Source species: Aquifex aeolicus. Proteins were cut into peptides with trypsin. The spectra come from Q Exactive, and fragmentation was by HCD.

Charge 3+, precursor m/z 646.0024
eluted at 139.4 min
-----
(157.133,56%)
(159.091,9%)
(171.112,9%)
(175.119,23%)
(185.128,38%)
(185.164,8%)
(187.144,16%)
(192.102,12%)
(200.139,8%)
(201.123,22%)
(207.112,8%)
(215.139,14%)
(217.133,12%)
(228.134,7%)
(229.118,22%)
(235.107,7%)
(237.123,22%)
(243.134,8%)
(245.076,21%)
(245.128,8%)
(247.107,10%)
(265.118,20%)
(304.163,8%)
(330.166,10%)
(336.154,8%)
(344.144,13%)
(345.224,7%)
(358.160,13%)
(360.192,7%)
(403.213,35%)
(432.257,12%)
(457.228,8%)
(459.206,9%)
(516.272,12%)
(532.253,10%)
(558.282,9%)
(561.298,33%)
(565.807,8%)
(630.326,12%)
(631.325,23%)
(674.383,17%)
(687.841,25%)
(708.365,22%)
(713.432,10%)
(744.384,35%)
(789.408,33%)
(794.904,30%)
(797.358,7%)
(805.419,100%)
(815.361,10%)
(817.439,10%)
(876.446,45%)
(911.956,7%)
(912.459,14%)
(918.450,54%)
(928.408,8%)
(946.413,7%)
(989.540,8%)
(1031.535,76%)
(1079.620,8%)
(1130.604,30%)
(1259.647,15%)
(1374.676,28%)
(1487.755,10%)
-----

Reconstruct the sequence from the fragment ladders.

Precursor m/z = 646.0024, charge = 3+, neutral mass = 1934.985 Da.

y ladder from the C-terminus, baseline water + proton = 19.018:
y1 175.119: +156.101 = R
y2 304.163: +129.044 = E
y3 432.257: +128.094 = K
y4 561.298: +129.041 = E
y5 674.383: +113.085 = L/I
y6 789.408: +115.025 = D
y7 918.450: +129.042 = E
y8 1031.535: +113.085 = L/I
y9 1130.604: +99.069 = V
y10 1259.647: +129.043 = E
y11 1374.676: +115.029 = D
y12 1487.755: +113.079 = L/I
What remains between the final y ion and the whole peptide (MH+)? 448.24 = a gap, not read here

What the steps support is [448.24 Da]LDEVLEDLEKER; they leave the rest open. Any L could be I.

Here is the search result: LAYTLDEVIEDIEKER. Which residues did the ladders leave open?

448.24: LAYT, 448.232 by calculation
Peptide mass: 1934.984 Da (calculated).

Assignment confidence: firm
Fragment assignments:
y8: 1031.535
a2: 157.133
y7: 918.450
y14++: 876.446
b2: 185.128
y12++: 744.384
y4: 561.298
y6: 789.408
y13++: 794.904
y9: 1130.604
y11: 1374.676
y11++: 687.841
y1: 175.119
internal-LD: 229.118
internal-YT-CO: 237.123
internal-LD-CO: 201.123
internal-DE: 245.076
internal-YT: 265.118
y5: 674.383
internal-TL-CO: 187.144
y10: 1259.647
internal-TL: 215.139
y15++ iso1: 912.459
internal-LDE: 358.160
internal-DEV: 344.144
y8++: 516.272
y10++: 630.326
y3: 432.257
internal-YT-H2O: 247.107
y12: 1487.755
internal-TLD: 330.166
internal-TLDE: 459.206
internal-AYT: 336.154
internal-LDEV: 457.228
internal-AY-CO: 207.112
y2: 304.163
y9++: 565.807
internal-IE: 243.134
y15++: 911.956
internal-AY: 235.107